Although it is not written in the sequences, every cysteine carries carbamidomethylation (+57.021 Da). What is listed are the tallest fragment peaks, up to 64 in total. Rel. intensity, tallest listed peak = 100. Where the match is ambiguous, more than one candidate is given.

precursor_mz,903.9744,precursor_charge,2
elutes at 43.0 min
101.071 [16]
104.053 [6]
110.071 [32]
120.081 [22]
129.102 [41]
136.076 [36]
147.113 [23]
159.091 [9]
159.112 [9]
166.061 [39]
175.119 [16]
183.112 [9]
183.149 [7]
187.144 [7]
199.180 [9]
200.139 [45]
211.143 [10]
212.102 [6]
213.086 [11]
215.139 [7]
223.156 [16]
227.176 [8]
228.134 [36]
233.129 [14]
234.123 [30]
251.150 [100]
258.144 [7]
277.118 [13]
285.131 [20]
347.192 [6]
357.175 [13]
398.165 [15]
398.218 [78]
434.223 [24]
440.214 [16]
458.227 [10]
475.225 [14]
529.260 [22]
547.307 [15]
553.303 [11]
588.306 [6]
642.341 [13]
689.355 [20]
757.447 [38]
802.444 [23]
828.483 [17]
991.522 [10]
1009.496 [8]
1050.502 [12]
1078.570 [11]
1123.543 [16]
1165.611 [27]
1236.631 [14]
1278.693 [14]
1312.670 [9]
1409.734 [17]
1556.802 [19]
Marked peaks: -
Candidates, best first: no reliable match
Observed mass: 1805.934 Da

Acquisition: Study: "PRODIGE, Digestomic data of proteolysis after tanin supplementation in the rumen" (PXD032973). Source organism: Medicago x varia. The study examines how tannin supplementation affects the fate of dietary alfalfa protein along the ruminant digestive tract, using a dynamic in vitro digester under controlled conditions. Peptides and proteins released during digestion were identified by high-resolution LC-MS/MS with label-free quantitation. The proteins had been digested by trypsin.